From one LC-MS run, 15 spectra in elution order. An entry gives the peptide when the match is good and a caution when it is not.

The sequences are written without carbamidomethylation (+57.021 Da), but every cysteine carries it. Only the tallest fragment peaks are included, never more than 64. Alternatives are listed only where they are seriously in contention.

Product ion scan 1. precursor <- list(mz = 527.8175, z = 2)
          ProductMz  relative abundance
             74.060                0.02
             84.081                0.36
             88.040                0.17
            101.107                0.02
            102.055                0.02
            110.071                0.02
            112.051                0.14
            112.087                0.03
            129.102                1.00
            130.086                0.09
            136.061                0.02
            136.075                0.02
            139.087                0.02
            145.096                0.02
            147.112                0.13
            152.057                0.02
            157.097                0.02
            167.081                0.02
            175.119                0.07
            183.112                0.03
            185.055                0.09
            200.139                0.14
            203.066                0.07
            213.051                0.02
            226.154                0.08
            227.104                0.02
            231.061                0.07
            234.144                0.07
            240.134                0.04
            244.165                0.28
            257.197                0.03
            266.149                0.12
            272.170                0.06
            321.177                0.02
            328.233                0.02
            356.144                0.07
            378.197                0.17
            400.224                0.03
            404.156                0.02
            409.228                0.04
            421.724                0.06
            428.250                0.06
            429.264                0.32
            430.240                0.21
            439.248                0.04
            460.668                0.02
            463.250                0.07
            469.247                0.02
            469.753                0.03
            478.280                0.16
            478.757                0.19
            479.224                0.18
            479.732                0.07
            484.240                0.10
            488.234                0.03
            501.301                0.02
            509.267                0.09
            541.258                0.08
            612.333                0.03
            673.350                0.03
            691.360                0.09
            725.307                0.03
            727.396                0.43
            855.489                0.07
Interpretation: AKKPEEKPK
Certainty: 0.99
Labelled peaks: immonium K-17 (84.081), immonium K (101.107), immonium E (102.055), y1-18 (129.102), y1-17 (130.086), y1 (147.112), b2-17 (183.112), b2 (200.139), y2-18 (226.154), y2 (244.165), b3 (328.233), int(PEE) (356.144), y7^2+ (428.250), int(KPEE) (484.240), y4 (501.301), y5-18 (612.333), y6 (727.396), y7 (855.489)

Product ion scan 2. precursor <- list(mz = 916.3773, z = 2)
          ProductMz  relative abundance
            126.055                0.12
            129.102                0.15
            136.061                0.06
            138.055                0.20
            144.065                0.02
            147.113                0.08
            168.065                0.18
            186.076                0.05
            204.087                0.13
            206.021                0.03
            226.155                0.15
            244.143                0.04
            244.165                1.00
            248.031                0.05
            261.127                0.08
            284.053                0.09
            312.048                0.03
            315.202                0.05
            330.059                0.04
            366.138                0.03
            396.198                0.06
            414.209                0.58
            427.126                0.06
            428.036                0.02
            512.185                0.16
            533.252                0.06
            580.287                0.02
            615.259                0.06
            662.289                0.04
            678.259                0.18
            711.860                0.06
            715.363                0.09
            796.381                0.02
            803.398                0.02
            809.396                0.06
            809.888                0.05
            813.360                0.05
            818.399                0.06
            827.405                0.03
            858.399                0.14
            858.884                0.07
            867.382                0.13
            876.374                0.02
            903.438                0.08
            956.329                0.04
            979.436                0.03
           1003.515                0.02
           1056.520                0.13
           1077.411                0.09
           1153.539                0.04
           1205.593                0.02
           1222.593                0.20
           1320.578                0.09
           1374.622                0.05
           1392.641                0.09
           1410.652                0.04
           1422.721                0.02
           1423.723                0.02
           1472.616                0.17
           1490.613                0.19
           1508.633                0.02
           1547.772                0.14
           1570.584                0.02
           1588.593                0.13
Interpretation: S[+79.9663]RSTPS[+79.9663]PTPVESSDPK
Certainty: 0.98
Labelled peaks: y1-18 (129.102), y1 (147.113), y2-18 (226.155), y2 (244.165), b4-98 (414.209), b4 (512.185), y5 (533.252), int(PVESSD) (615.259), y6 (662.289), b6-98 (678.259), precursor-98^2+ (867.382), b8-98 (876.374), b8-18 (956.329), y10 (1056.520), y12-98 (1222.593), y12 (1320.578), y14-98 (1410.652), b14-98 (1490.613), y14 (1508.633), b14-18 (1570.584), b14 (1588.593)

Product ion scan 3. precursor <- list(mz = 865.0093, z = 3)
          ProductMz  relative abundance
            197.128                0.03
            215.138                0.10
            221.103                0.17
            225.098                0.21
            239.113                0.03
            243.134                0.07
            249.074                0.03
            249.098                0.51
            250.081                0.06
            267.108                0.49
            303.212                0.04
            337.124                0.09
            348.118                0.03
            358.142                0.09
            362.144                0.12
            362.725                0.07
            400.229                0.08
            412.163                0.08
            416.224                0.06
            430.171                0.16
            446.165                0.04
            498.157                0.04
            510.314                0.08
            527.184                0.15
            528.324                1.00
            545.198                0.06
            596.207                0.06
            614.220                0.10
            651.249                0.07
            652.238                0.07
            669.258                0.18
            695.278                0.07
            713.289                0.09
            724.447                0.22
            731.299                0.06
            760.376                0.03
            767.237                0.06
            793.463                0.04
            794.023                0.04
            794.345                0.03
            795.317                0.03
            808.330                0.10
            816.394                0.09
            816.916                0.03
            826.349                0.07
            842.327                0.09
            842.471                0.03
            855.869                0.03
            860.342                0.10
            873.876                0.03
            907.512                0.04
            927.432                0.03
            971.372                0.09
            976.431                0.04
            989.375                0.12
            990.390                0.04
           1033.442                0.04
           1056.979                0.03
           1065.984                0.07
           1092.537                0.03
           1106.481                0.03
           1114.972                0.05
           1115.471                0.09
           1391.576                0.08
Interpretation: EHYDSVEESSES[+79.9663]ENS[+79.9663]PVPQRK
Certainty: 0.40
Could also be: EHYDSVEESS[+79.9663]ESENS[+79.9663]PVPQRK (confidence 0.30); EHYDSVEES[+79.9663]SESENS[+79.9663]PVPQRK (confidence 0.25)
These differ only in where the modification sits.
Labelled peaks for the leading candidate: int(PV) (197.128), a2 (239.113), b2-18 (249.098), b2 (267.108), y2 (303.212), y6^2+ (362.725), b3-18 (412.163), b3 (430.171), y4-18 (510.314), b4-18 (527.184), y4 (528.324), b4 (545.198), b5-18 (614.220), b6-18 (713.289), y6 (724.447), b6 (731.299), y7-98 (793.463), b7-18 (842.327), b7 (860.342), y8-98 (907.512), b8-18 (971.372), b8 (989.375), y18-98^2+ (1033.442), y19-98^2+ (1114.972), y19-98^2+ M+1 (1115.471)

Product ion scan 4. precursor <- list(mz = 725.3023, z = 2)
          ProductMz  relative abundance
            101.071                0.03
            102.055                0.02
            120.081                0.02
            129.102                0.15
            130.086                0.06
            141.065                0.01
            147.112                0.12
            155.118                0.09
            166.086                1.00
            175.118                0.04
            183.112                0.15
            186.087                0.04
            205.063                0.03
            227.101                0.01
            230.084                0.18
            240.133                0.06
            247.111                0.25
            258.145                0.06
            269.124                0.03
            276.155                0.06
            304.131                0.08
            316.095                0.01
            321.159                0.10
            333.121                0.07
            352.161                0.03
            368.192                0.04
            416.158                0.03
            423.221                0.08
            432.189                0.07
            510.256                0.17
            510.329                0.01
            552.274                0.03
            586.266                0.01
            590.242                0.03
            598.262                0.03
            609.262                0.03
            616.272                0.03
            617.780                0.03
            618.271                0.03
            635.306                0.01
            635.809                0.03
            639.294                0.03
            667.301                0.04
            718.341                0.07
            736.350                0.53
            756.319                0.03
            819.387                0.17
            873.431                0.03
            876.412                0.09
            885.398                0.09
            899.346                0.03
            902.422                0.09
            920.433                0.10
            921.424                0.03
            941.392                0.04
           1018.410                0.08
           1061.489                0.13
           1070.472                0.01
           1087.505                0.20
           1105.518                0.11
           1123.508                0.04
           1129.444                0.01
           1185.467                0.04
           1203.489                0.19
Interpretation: VM[+15.9949]GQTT[+79.9663]PESFEK
Certainty: 0.95
Labelled peaks: immonium Q (101.071), immonium E (102.055), immonium F (120.081), y1-18 (129.102), y1-17 (130.086), y1 (147.112), b2-64 (183.112), int(GQ) (186.087), int(M[+15.9949]G) (205.063), int(PE) (227.101), b3-64 (240.133), b2 (247.111), y2-18 (258.145), y2 (276.155), b3 (304.131), int(M[+15.9949]GQ) (333.121), b4-64 (368.192), y3 (423.221), b4 (432.189), y4 (510.256), int(PESFE) (590.242), b6-98 (616.272), y5 (639.294), y6-18 (718.341), y6 (736.350), y7-98 (819.387), y7-18 (899.346), y8-98 (920.433), y8 (1018.410), y10-98 (1105.518), y9-17 (1129.444), y10-18 (1185.467), y10 (1203.489)

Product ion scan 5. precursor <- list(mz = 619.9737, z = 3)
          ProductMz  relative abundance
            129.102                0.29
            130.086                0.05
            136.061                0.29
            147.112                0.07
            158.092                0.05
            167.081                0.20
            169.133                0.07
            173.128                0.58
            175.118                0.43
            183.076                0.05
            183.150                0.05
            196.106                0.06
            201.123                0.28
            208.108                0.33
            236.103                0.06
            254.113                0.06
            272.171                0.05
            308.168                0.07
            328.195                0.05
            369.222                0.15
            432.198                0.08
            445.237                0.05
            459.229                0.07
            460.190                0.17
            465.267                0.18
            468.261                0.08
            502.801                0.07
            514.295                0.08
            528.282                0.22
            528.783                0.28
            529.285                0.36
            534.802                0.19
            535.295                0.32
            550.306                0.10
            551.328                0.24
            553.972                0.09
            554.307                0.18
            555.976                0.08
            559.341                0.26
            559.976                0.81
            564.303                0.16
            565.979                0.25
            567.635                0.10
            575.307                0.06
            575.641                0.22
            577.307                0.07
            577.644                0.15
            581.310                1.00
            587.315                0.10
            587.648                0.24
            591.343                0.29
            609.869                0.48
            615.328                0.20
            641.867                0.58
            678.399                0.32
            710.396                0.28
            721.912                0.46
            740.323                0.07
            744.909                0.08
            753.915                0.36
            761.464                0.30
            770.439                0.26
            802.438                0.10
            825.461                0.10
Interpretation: SS[+79.9663]PSHTISRPIPM[+15.9949]PVR
Certainty: 0.70
Could also be: S[+79.9663]SPSHTISRPIPM[+15.9949]PVR (confidence 0.30)
These differ only in where the modification sits.
Labelled peaks for the leading candidate: y1-17 (158.092), y1 (175.118), b3-98 (254.113), y5^2+ (308.168), y9-64^2+ (502.801), y9^2+ (534.802), y14^3+ (535.295), y5-64 (551.328), y10-64^2+ (559.341), precursor-98^3+ (587.315), y10^2+ (591.343), y11-64^2+ (609.869), y5 (615.328), y11^2+ (641.867), y12-64^2+ (678.399), y12^2+ (710.396), y13-64^2+ (721.912), y13-18^2+ (744.909), y13^2+ (753.915), y7-64 (761.464), y14-64^2+ (770.439), y14^2+ (802.438), y7 (825.461)

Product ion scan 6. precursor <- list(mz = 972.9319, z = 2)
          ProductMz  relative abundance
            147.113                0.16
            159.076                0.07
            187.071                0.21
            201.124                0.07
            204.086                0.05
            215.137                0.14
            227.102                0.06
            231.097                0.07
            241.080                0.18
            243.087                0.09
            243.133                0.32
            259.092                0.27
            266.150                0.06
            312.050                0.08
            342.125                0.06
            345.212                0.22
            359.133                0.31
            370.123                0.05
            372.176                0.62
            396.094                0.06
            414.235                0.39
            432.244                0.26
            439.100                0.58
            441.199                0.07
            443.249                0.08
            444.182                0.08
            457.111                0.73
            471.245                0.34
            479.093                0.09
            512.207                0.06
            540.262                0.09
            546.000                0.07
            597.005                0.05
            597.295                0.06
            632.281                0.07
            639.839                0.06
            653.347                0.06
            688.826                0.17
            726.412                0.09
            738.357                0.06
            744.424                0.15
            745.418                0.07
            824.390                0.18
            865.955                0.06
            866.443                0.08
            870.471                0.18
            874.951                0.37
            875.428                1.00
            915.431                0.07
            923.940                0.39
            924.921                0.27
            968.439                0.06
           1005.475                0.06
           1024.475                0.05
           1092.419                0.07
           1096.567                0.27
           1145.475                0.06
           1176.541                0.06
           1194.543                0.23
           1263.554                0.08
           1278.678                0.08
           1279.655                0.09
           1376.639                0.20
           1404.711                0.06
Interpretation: IEEVLS[+79.9663]PEGSPSKS[+79.9663]PTK
Certainty: 0.55
Could also be: IEEVLS[+79.9663]PEGS[+79.9663]PSKSPTK (confidence 0.30); IEEVLS[+79.9663]PEGSPS[+79.9663]KSPTK (confidence 0.10)
These differ only in where the modification sits.
Labelled peaks for the leading candidate: y1 (147.113), int(EG-28) (159.076), int(EG) (187.071), a2 (215.137), int(PE) (227.102), int(EE-28) (231.097), int(EE-18) (241.080), b2 (243.133), int(EE) (259.092), y3 (345.212), b3 (372.176), y4-98 (414.235), a4 (443.249), b4 (471.245), y4 (512.207), y12-98^2+ (632.281), b6-98 (653.347), y13-98^2+ (688.826), y7-98 (726.412), y14-98^2+ (738.357), y7 (824.390), y9-98 (870.471), precursor-98^2+ (923.940), y9 (968.439), y11-98 (1096.567), y11-18 (1176.541), y11 (1194.543), y12-98 (1263.554), y13-98 (1376.639)

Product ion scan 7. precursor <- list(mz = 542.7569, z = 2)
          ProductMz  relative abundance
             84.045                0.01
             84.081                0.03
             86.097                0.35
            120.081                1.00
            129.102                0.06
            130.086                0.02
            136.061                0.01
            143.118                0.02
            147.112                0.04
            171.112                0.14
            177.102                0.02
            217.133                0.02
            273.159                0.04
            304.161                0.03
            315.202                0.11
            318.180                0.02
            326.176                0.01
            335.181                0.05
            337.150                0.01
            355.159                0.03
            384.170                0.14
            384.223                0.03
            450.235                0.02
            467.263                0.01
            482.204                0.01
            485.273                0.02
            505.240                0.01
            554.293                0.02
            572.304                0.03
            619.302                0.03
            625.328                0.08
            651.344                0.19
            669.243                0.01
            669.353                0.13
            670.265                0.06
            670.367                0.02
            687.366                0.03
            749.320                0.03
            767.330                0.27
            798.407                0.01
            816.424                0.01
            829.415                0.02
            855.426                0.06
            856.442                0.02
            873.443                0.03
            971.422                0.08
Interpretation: IGFPSTS[+79.9663]PAK
Certainty: 0.98
Labelled peaks: immonium K-17 (84.081), immonium L/I (86.097), immonium F (120.081), y1-18 (129.102), y1-17 (130.086), a2 (143.118), y1 (147.112), b2 (171.112), y3 (315.202), b3 (318.180), y7-98^2+ (335.181), y7^2+ (384.170), y4-98 (384.223), y4 (482.204), y5-98 (485.273), y6-98 (572.304), y7-98 (669.353), y7-18 (749.320), y7 (767.330), y8-98 (816.424), y9-98 (873.443), y9 (971.422)

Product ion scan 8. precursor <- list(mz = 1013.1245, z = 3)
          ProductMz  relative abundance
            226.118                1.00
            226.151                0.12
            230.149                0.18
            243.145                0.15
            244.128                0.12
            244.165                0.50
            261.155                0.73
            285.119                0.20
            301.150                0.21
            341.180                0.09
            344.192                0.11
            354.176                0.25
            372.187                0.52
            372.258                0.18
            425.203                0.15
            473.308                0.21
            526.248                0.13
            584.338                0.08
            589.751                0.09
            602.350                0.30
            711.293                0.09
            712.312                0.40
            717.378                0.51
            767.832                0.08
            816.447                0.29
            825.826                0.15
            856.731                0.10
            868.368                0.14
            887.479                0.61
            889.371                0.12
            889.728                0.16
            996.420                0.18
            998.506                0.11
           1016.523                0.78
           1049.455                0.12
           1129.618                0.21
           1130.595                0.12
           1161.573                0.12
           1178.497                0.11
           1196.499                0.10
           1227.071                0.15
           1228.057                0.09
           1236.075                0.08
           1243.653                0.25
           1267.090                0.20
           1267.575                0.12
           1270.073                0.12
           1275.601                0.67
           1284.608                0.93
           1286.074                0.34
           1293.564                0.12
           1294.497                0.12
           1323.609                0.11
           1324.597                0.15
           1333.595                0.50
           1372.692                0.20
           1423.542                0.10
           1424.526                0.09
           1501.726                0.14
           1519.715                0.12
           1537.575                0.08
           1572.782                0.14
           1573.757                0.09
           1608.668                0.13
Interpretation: ATAQPPTETGES[+79.9663]SQAEENIEAVDETKPK
Certainty: 0.30
Could also be: ATAQPPTETGESS[+79.9663]QAEENIEAVDETKPK (confidence 0.25); ATAQPPT[+79.9663]ETGESSQAEENIEAVDETKPK (confidence 0.25); ATAQPPTET[+79.9663]GESSQAEENIEAVDETKPK (confidence 0.20)
These differ only in where the modification sits.
Labelled peaks for the leading candidate: b3-18 (226.118), int(TK) (230.149), b3 (244.128), y2 (244.165), int(TAQ) (301.150), a4 (344.192), b4-18 (354.176), b4 (372.187), y3 (372.258), int(PPTE) (425.203), y4 (473.308), int(PPTET) (526.248), y5-18 (584.338), y5 (602.350), y6 (717.378), y7 (816.447), y8 (887.479), y9-18 (998.506), y9 (1016.523), y10 (1129.618), y23-98^2+ (1236.075), y11 (1243.653), y24-98^2+ (1284.608), y24-18^2+ (1324.597), y24^2+ (1333.595), y12 (1372.692), y13 (1501.726), y14 (1572.782)

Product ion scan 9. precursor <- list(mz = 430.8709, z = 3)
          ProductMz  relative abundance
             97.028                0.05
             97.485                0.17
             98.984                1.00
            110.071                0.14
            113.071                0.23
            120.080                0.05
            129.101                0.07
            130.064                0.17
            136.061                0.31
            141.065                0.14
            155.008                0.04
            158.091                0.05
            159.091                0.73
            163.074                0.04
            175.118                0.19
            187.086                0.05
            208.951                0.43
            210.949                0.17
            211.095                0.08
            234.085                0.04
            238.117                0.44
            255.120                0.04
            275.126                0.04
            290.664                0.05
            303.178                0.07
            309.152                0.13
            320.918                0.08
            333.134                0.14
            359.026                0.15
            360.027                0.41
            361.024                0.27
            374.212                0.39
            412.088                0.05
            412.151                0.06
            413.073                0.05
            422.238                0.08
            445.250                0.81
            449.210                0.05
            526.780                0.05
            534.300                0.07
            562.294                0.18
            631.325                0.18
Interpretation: S[+79.9663]APPNLWAAQR
Certainty: 0.99
Labelled peaks: b2-98 (141.065), y1-17 (158.091), immonium W (159.091), y1 (175.118), b3-98 (238.117), y2 (303.178), int(PPN) (309.152), y3 (374.212), int(PPNL) (422.238), y4 (445.250), b5-98 (449.210), y9^2+ (526.780), y10^2+ (562.294), y5 (631.325)

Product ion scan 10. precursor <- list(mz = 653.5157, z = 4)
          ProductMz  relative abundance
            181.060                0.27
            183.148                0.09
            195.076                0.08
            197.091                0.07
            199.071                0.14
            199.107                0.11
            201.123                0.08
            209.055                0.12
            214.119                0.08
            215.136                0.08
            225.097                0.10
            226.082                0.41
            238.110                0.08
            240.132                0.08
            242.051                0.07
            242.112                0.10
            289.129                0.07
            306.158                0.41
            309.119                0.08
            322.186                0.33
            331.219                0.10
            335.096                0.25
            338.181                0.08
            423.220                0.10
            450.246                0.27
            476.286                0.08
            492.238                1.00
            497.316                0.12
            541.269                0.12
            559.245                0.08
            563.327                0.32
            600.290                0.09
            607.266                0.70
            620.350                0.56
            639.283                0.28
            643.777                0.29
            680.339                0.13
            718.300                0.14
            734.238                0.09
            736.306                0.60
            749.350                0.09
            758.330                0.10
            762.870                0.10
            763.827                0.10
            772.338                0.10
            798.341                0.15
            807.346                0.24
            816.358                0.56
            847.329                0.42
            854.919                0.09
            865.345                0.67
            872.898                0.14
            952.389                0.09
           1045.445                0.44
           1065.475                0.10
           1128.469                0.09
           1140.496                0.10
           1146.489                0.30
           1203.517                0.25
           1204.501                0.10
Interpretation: ENGDESHLPERDS[+79.9663]LSEEDWMR
Certainty: 0.80
Could also be: ENGDESHLPERDSLS[+79.9663]EEDWMR (confidence 0.10)
These differ only in where the modification sits.
Labelled peaks for the leading candidate: int(LS) (201.123), int(SH) (225.097), b2-18 (226.082), y3-17^2+ (238.110), y2-17 (289.129), y2 (306.158), int(SHL) (338.181), y3 (492.238), y4 (607.266), y5-18 (718.300), y5 (736.306), y13-98^2+ (816.358), y6-18 (847.329), y6 (865.345), y14-98^2+ (872.898), y7 (952.389), y8 (1065.475)

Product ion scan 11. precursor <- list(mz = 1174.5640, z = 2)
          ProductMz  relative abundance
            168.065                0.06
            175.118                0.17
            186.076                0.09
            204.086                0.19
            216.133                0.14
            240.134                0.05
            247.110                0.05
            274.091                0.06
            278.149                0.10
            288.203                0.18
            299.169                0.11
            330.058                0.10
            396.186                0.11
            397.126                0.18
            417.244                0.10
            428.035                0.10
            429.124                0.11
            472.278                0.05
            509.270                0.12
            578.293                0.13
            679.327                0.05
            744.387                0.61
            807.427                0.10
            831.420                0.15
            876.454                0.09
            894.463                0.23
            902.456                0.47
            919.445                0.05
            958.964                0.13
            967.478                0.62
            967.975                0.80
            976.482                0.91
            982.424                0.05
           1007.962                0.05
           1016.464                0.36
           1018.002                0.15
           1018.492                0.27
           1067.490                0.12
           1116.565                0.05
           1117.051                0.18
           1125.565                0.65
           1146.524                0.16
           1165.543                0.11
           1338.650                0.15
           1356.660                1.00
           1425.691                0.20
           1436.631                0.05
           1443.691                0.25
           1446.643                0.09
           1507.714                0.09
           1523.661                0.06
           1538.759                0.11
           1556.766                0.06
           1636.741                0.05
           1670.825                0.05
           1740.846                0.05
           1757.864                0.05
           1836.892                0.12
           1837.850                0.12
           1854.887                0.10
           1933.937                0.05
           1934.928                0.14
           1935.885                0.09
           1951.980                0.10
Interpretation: SKT[+79.9663]PPSNLSPIEDASPTEELR
Certainty: 0.30
Could also be: SKTPPS[+79.9663]NLSPIEDASPTEELR (confidence 0.30); SKTPPSNLS[+79.9663]PIEDASPTEELR (confidence 0.25)
These differ only in where the modification sits.
Labelled peaks for the leading candidate: y1 (175.118), b2 (216.133), y2 (288.203), b3-98 (299.169), int(PPSN) (396.186), y3 (417.244), int(PPSNL) (509.270), y6 (744.387), b8-98 (807.427), y7 (831.420), b9-98 (894.463), y8 (902.456), y17-17^2+ (919.445), y18-18^2+ (967.478), y18-17^2+ (967.975), y18^2+ (976.482), y19-98^2+ (1018.002), precursor-98^2+ (1125.565), y10 (1146.524), precursor-18^2+ (1165.543), y12-18 (1338.650), y12 (1356.660), y13-18 (1425.691), y13 (1443.691), b13 (1446.643), y14-18 (1538.759), y14 (1556.766), y15 (1670.825), y16 (1757.864), y17-18 (1836.892), y17 (1854.887), y18-18 (1933.937), y18-17 (1934.928)

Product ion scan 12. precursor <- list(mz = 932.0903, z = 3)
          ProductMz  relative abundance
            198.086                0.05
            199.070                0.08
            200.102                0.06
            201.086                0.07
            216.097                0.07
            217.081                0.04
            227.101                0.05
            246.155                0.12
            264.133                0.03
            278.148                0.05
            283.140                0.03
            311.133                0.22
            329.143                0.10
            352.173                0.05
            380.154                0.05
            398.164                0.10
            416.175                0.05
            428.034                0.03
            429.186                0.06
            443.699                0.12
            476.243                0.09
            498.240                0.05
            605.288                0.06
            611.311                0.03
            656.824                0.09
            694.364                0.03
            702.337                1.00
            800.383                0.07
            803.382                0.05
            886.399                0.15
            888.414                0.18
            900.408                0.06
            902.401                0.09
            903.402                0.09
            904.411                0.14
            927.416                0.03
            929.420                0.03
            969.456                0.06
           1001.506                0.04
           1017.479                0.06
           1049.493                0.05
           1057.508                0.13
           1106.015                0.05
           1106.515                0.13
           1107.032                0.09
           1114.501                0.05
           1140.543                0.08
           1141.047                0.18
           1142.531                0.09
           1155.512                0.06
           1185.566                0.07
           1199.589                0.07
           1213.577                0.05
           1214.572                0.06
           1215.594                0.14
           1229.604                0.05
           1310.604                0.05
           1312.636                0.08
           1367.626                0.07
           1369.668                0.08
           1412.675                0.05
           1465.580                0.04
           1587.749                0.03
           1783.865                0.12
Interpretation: EAQSPS[+79.9663]PPHPVSMGPPTLW[+15.9949]PETEAR
Certainty: 0.95
Labelled peaks: int(QS-18) (198.086), int(AQ) (200.102), b2 (201.086), int(QS) (216.097), int(PE) (227.101), y2 (246.155), b3-18 (311.133), b3 (329.143), b4-18 (398.164), b4 (416.175), y7-18^2+ (443.699), y4 (476.243), y5 (605.288), int(PPTLW[+15.9949]) (611.311), y11^2+ (656.824), y6 (702.337), y7-18 (886.399), y7 (904.411), y19-17^2+ (1049.493), y21-98^2+ (1141.047), y10 (1215.594), y11 (1312.636), y12 (1369.668), b14-17 (1465.580), y14 (1587.749), y16 (1783.865)

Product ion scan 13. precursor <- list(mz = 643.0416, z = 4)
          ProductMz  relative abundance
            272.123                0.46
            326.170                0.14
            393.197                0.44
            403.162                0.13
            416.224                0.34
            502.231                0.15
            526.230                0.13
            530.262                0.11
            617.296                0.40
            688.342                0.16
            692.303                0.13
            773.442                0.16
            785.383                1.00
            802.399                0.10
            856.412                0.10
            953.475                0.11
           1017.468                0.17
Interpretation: AAEMVPDLPS[+79.9663]PPMEAPAPASNPSGR
Certainty: 0.90
Labelled peaks: b3 (272.123), int(PDL) (326.170), y8^2+ (393.197), b4 (403.162), y4 (416.224), b5 (502.231), int(PPMEA) (526.230), y5 (530.262), y6 (617.296), y7 (688.342), y8 (785.383), y9 (856.412), y10 (953.475)

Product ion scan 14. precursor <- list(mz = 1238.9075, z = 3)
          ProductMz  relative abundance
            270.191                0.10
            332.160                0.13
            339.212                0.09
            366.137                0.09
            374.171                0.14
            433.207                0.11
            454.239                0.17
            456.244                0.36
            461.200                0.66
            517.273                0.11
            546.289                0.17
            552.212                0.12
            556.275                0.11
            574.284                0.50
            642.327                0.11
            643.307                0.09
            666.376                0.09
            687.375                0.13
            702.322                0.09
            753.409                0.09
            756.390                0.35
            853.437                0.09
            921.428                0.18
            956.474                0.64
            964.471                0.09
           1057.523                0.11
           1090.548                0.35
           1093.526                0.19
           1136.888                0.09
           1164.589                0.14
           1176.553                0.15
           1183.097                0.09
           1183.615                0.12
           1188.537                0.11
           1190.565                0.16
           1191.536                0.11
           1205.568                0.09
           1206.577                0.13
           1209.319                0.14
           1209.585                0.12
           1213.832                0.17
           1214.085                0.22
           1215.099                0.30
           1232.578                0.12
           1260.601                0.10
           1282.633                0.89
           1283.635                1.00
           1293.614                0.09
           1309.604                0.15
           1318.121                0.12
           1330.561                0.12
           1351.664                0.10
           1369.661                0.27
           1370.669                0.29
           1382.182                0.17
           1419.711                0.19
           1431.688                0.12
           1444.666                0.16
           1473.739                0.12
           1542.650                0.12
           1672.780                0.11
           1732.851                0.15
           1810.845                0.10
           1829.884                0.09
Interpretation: SPFEIIS[+79.9663]PPAS[+79.9663]PPEM[+15.9949]VGQRVPSAPGQESPIPDPK
Certainty: 0.90
Labelled peaks: b3 (332.160), int(PFE) (374.171), a4 (433.207), y4 (456.244), b4 (461.200), a5 (546.289), b5-18 (556.275), b5 (574.284), y6 (666.376), b6 (687.375), y7 (753.409), b7-98 (756.390), b8-98 (853.437), y11 (1164.589), b11-98 (1188.537), y23-17^2+ (1206.577), y23^2+ (1215.099), y27-98^2+ (1382.182), y14 (1419.711)

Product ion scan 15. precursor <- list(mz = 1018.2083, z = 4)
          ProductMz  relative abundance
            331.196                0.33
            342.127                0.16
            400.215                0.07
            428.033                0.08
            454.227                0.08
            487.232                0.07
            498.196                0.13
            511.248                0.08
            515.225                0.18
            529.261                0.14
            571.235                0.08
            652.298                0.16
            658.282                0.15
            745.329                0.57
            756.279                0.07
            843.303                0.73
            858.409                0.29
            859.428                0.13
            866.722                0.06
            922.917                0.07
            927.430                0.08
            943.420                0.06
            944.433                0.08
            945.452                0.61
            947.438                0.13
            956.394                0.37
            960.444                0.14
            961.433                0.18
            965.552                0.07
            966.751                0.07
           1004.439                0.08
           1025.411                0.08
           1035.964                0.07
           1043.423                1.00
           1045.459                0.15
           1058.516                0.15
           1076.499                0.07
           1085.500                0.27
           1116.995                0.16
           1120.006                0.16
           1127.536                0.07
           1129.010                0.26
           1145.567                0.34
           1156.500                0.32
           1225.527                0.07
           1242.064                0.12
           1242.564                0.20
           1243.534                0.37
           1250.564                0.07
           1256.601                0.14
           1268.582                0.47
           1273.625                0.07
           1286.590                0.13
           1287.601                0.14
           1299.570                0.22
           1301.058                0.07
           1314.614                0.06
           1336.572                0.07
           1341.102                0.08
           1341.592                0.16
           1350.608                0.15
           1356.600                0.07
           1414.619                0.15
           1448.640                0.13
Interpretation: SPCGLTEQYLHTDRWPEVSPEDTQSLSLSEES[+79.9663]PSK
Certainty: 0.95
Labelled peaks: y3 (331.196), int(PED) (342.127), y4-98 (400.215), a5 (487.232), y4 (498.196), b5 (515.225), y5-98 (529.261), int(PEDTQ) (571.235), int(PCGLTE) (658.282), y6 (756.279), y7 (843.303), y8-98 (858.409), b22^3+ (866.722), b15^2+ (922.917), y9-98 (945.452), y8 (956.394), y9-18 (1025.411), b17^2+ (1035.964), y9 (1043.423), y10-98 (1058.516), b28^3+ (1076.499), b18^2+ (1085.500), b19-18^2+ (1120.006), b19^2+ (1129.010), y11-98 (1145.567), y10 (1156.500), y11-18 (1225.527), b21^2+ (1242.064), y32^3+ (1242.564), y11 (1243.534), b11-18 (1268.582), y12-98 (1273.625), b11 (1286.590), b11 M+1 (1287.601), b22^2+ (1299.570), b23-18^2+ (1341.102), b23-17^2+ (1341.592), b25-18^2+ (1448.640)

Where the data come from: Species listed for the study: Macaca mulatta and Rattus norvegicus. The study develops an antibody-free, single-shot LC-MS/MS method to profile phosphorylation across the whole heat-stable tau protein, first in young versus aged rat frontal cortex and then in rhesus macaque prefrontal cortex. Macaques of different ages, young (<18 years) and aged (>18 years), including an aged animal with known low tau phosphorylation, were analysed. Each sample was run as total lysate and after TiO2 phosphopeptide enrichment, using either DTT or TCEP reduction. Digest: trypsin. Spectra from Q Exactive.